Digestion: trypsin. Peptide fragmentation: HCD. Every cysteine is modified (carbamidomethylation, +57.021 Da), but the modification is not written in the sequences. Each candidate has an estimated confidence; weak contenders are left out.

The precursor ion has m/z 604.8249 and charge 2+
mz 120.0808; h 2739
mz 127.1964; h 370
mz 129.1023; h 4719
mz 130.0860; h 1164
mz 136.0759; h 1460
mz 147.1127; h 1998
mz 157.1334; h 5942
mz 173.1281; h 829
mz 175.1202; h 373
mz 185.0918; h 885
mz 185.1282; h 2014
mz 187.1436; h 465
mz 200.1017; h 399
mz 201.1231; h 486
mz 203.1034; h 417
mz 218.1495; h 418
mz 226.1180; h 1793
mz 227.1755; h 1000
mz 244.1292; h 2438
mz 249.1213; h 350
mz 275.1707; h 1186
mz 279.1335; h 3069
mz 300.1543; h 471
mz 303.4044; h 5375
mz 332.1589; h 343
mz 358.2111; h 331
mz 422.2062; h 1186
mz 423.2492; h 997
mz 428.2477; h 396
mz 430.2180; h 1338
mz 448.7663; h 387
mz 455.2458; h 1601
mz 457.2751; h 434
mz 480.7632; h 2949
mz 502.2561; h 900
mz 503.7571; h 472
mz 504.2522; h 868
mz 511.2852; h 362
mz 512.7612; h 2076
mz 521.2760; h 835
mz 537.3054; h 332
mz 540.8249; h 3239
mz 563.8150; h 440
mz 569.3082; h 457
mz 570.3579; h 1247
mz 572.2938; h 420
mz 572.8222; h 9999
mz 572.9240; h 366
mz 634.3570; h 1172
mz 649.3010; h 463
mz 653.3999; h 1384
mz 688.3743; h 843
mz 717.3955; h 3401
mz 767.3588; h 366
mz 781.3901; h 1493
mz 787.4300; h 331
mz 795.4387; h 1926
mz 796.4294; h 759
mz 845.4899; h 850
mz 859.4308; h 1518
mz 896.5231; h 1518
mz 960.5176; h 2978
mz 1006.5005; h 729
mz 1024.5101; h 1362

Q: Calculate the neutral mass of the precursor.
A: With 1.00728 as the proton mass, (m/z − 1.00728) × 2 = 1207.635 Da.

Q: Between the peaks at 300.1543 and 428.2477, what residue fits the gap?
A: The gap is 128.0934, which matches lysine (K), residue mass 128.0950.

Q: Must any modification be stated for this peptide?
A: Yes. On the peptide: oxidation on M5 and oxidation on M8.

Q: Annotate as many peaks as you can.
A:
* 147.1127 = y1 +K
* 218.1495 = y2 +A
* 275.1707 = y3 +G
* 422.2062 = y4 +M(+15.99)
* 521.2760 = y5 +V
* 634.3570 = y6 +I
* 781.3901 = y7 +M(+15.99)
* 455.2458 = y8^2 +K
* 1024.5101 = y9 +D
* 512.7612 = y9^2
* 569.3082 = y10^2 +I
* 185.1282 = b2 +AI
* 300.1543 = b3 +D
* 428.2477 = b4 +K
* 688.3743 = b6 +M(+15.99)I
* 787.4300 = b7 +V
* 129.1023 = y1-18
* 130.0860 = y1-17
* 201.1231 = y2-17
* 457.2751 = y5-64
* 504.2522 = y5-17
* 570.3579 = y6-64
* 717.3955 = y7-64
* 845.4899 = y8-64
* 423.2492 = y8-64^2
* 960.5176 = y9-64
* 1006.5005 = y9-18
* 480.7632 = y9-64^2
* 503.7571 = y9-18^2
* 537.3054 = y10-64^2
* 511.2852 = b5-64
* 157.1334 = a2
* 572.8222 = parent-64^2

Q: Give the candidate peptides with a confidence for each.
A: AIDKM(+15.99)IVM(+15.99)GAK
Match probability: 99%